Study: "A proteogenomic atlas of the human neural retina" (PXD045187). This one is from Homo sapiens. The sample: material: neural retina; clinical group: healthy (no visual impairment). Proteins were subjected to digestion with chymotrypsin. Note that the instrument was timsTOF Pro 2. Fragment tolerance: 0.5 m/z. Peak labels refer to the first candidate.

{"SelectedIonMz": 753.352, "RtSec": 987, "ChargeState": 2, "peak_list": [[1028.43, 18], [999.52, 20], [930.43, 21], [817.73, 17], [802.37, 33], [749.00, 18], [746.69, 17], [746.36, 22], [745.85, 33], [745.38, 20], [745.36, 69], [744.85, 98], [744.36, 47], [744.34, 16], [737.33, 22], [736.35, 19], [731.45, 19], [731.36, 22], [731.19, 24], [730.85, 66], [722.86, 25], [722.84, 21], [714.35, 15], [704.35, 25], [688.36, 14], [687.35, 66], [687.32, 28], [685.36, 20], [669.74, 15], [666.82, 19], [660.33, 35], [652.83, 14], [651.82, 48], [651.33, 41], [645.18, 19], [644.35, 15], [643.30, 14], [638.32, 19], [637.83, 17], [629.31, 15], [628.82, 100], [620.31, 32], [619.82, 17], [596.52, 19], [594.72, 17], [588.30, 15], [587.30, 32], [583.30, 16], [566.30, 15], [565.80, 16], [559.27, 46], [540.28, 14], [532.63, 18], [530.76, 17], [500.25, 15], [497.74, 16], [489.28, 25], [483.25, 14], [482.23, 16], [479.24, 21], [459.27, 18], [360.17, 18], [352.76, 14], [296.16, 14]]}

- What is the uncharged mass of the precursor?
  In daltons, 1504.689, from (m/z − 1.00728) × 2.

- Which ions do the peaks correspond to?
  489.28 -> y4+ | 704.35 -> y6+ | 559.27 -> b5+ | 687.35 -> b6+ | 802.37 -> b7+ | 930.43 -> b8+ | 651.33 -> b12++ | 999.52 -> b9-H2O+ | 744.36 -> p-H2O++ | 688.36 -> b6+ iso1

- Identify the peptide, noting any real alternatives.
  KNNSDKDQSLGNW 0.99